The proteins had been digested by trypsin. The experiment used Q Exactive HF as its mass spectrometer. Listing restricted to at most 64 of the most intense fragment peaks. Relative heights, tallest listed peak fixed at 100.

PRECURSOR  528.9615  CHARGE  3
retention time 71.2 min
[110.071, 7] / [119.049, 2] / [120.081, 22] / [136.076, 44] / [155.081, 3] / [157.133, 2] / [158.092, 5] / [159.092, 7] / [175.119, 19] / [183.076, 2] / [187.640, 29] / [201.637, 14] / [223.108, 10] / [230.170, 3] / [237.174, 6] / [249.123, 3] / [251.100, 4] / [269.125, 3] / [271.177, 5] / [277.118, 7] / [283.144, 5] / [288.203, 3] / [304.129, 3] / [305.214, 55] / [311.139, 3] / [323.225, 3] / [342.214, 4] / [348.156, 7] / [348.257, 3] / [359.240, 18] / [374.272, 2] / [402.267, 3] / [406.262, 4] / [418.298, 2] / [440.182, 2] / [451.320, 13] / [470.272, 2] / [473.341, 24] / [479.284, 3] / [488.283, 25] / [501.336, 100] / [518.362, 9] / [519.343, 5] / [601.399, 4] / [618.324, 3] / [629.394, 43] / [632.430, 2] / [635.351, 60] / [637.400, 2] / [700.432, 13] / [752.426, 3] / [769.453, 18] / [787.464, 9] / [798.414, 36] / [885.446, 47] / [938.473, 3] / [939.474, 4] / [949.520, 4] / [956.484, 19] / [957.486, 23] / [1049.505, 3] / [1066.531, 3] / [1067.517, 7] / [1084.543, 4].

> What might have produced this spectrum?
[TMTpro]-PVQASYFEALR, high, 99%

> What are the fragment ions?
175.12: y1
288.20: y2
359.24: y3
488.28: y4
635.35: y5
798.41: y6
885.45: y7
956.48: y8
1084.54: y9
402.27: b1
501.34: b2
629.39: b3
700.43: b4
787.46: b5
158.09: y1-NH3
271.18: y2-NH3
342.21: y3-NH3
470.27: y4-H2O
618.32: y5-NH3
938.47: y8-H2O
1066.53: y9-H2O
1067.52: y9-NH3
769.45: b5-H2O
374.27: a1
473.34: a2
601.40: a3
249.12: int. FE-CO
277.12: int. FE
283.14: int. YF-CO
311.14: int. YF
348.16: int. FEA
440.18: int. YFE
120.08: imm(F)
136.08: imm(Y)
305.21: whole tag
957.49: y8 M+1

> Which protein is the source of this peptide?
Diphosphoinositol polyphosphate phosphohydrolase 1 (Nudt3, Q566C7), residues 134 to 144.

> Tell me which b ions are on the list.
b1, b2, b3, b4 and b5.

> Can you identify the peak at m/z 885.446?
mz=885.446; ion=y7; description=the last 7 residues (SYFEALR), charge 1+

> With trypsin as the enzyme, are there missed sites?
Missed sites: 0.